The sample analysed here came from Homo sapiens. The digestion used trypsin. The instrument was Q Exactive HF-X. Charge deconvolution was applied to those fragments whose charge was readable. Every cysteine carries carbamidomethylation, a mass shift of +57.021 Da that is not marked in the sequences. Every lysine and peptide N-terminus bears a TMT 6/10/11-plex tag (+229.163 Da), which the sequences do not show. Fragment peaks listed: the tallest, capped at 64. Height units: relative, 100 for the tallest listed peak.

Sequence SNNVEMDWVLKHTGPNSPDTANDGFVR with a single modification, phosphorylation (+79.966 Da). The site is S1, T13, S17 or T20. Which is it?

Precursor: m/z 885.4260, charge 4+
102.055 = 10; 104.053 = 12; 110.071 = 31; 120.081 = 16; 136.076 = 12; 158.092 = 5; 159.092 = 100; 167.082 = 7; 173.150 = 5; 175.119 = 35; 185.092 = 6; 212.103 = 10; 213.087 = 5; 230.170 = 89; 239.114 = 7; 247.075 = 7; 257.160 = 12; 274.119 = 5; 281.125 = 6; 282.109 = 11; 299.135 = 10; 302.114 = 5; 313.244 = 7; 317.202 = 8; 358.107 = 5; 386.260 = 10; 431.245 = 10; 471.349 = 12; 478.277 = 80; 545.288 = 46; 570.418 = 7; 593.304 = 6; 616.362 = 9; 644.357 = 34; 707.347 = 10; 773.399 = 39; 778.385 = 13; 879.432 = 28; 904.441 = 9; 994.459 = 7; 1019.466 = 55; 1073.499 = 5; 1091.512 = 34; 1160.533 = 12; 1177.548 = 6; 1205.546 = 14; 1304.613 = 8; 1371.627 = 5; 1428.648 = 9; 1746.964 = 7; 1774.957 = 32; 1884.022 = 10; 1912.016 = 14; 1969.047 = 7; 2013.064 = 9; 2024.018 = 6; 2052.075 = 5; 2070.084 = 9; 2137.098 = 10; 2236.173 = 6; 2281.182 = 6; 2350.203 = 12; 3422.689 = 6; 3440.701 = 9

With the modification at S17, the peptide reads SNNVEMDWVLKHTGPNS(ph)PDTANDGFVR. The ion evidence from y(8) at 879.432, y(9) at 994.459 and y(10) at 1091.512 matches a modified S17 and not a modification on T20. Take b(13) at 2013.064, b(14) at 2070.084 and b(16) at 2281.182: this evidence fits S17 and not T13. For b(3) at 545.288, b(5) at 773.399 and b(7) at 1019.466, S17 gives a match and placement on S1 gives none.

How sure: firm
Identified fragments: 102.055: immonium E | 104.053: immonium M | 110.071: immonium H | 120.081: immonium F | 158.092: y(1)-NH3 | 159.092: immonium W | 175.119: y(1) | 185.092: int(PD-CO) | 212.103: int(PN) | 213.087: int(PD) | 230.170: cleaved tag | 239.114: int(HT) | 247.075: int(MD) | 257.160: y(2)-NH3 | 274.119: int(DW-CO) | 302.114: int(DW) | 317.202: b(1) | 431.245: b(2) | 471.349: int(LK) | 478.277: y(4) | 545.288: b(3) | 570.418: int(VLK) | 593.304: y(5) | 616.362: a(4) | 644.357: b(4) | 707.347: y(6) | 773.399: b(5) | 778.385: y(7) | 879.432: y(8) | 904.441: b(6) | 994.459: y(9) | 1019.466: b(7) | 1073.499: y(10)-H2O | 1091.512: y(10) | 1160.533: y(11)-H3PO4 | 1177.548: a(8) | 1205.546: b(8) | 1304.613: b(9) | 1371.627: y(13)-H3PO4 | 1428.648: y(14)-H3PO4 | 1746.964: a(11) | 1774.957: b(11) | 1884.022: a(12) | 1912.016: b(12) | 2013.064: b(13) | 2024.018: y(17)-H3PO4 | 2052.075: b(14)-H2O | 2070.084: b(14) | 2137.098: y(18)-H3PO4 | 2236.173: y(19)-H3PO4 | 2281.182: b(16) | 2350.203: b(17)-H3PO4